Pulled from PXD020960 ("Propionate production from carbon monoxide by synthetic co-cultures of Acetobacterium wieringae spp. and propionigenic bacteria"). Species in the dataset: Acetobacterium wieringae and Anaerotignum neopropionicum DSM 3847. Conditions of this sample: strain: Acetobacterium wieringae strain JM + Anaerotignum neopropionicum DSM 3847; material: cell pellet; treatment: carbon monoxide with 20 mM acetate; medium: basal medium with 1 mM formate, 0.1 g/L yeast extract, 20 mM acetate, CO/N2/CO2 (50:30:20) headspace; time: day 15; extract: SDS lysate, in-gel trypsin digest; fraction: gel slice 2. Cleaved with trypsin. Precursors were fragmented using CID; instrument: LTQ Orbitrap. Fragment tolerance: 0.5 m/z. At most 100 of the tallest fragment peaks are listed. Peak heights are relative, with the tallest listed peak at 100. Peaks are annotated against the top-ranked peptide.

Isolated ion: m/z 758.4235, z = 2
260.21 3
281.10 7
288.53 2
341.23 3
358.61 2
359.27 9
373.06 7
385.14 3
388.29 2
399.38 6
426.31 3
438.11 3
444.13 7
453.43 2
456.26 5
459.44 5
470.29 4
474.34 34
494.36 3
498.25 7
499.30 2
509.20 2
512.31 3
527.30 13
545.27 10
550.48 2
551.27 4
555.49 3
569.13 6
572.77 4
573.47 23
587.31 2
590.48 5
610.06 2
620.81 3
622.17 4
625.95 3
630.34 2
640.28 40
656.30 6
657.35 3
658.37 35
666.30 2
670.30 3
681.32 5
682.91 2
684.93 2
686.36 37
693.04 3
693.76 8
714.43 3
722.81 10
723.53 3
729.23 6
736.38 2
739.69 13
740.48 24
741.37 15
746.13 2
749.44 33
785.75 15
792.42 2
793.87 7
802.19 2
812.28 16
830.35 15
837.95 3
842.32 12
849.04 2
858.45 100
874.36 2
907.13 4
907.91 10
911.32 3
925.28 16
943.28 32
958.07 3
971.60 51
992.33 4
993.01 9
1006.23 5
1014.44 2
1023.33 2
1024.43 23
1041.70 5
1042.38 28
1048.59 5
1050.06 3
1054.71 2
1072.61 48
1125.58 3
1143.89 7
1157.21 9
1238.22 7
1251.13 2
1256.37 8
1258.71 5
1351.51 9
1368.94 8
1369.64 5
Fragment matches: y2 +LK (260.21) | y3 +V (359.27) | y4 +D (474.34) | y5 +V (573.47) | y6 +I (686.36) | y8 +TA (858.45) | y9 +I (971.60) | y10 +T (1072.61) | y12 +DA (1258.71) | y14^2+ +DA (722.81) | b4 (373.06) | b5 +A (444.13) | b6 +T (545.27) | b7 +I (658.37) | b9 +TA (830.35) | b10 +I (943.28) | b11 +V (1042.38) | b13 +DV (1256.37) | b14 +L (1369.64) | y3-18 (341.23) | y4-18 (456.26) | y7-17 (740.48) | y10-18 (1054.71) | y11-18 (1125.58) | b6-18 (527.30) | b7-18 (640.28) | b9-18 (812.28) | b10-18 (925.28) | b11-18 (1024.43) | b14-18 (1351.51) | parent-18^2+ (749.44)
Assignment: ADADATITAIVDVLK, good, 90%
Mods: none
Elemental formula: C66H114N16O24
Monoisotopic mass: 1514.8192 Da
Error: +8.7 ppm
Matched intensity: 68%
Cleavages seen: 12 of 14
Measured neutral mass: 1514.832 Da
Order taken from the database: D2-A3, T8-A9